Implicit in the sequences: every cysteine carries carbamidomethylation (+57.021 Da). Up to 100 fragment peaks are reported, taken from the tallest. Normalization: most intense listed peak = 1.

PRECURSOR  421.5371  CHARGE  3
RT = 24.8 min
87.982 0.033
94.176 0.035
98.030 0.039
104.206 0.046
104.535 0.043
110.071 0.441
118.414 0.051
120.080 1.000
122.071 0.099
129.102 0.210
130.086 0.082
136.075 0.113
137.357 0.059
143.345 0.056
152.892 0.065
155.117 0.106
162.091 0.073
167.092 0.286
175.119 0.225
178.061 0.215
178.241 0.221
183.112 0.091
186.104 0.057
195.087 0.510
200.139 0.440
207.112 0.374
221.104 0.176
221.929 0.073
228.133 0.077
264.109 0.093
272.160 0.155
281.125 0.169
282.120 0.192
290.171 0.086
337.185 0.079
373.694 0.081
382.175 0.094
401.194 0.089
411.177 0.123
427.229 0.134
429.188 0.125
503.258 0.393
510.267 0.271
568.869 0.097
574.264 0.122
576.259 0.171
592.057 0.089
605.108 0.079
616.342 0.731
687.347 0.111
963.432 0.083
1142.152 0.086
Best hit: GHSFFIM[Oxidation]HE[Methyl]K - 90%
Mass error: -1.5 ppm
Explained intensity: 50%
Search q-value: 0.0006
Peaks accounted for: 120.080 -> imm F, 195.087 -> b2, 110.071 -> imm H, 167.092 -> a2, 510.267 -> y4-64, 129.102 -> y1-18, 282.120 -> b3, 576.259 -> b5, 281.125 -> internal HE[Methyl], 272.160 -> y2-18, 427.229 -> y3, 429.188 -> b4, 411.177 -> b4-18, 574.264 -> y4, 687.347 -> y5, 382.175 -> internal SFF, 264.109 -> b3-18, 401.194 -> a4, 290.171 -> y2, 130.086 -> y1-17

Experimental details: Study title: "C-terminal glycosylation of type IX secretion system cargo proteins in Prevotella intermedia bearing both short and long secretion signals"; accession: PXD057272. The sample was obtained from Prevotella intermedia ATCC 25611 = DSM 20706. For digestion, trypsin was used. Acquisition was done on Orbitrap Fusion Lumos.